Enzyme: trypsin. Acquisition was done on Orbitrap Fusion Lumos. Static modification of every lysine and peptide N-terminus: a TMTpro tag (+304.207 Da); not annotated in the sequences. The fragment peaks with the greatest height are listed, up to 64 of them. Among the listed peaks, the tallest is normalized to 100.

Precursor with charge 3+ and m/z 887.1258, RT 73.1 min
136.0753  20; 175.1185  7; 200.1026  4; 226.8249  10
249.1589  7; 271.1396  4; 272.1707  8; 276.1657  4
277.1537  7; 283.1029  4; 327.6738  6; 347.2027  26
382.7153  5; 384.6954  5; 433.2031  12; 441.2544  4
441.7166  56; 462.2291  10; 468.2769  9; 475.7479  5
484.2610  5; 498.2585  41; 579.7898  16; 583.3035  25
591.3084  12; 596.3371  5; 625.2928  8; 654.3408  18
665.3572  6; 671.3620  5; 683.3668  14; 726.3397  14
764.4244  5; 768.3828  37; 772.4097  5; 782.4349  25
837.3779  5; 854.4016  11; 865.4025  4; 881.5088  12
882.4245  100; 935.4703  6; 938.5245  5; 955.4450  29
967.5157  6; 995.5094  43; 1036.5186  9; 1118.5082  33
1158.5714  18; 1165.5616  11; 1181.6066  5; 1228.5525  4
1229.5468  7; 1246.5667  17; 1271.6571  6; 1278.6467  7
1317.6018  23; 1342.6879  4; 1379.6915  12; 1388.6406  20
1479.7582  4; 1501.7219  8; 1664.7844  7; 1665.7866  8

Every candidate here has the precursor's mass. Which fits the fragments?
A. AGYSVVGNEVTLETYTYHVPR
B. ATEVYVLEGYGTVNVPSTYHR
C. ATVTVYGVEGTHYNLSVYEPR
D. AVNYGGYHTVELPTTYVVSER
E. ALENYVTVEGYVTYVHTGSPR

Answer: A (AGYSVVGNEVTLETYTYHVPR).

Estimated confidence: near certain, 99%
Interpreted peaks: y1 at 175.1185; y2 at 272.1707; y5 at 671.3620; y6 at 772.4097; y7 at 935.4703; y8 at 1036.5186; y9 at 1165.5616; y10 at 1278.6467; y11 at 1379.6915; b3 at 596.3371; b4 at 683.3668; b5 at 782.4349; b6 at 881.5088; b7 at 938.5245; b9 at 1181.6066; y5-NH3 at 654.3408; y5-NH3²⁺ at 327.6738; b4-H2O at 665.3572; b5-H2O at 764.4244; internal-VGN at 271.1396; Imm-Y at 136.0753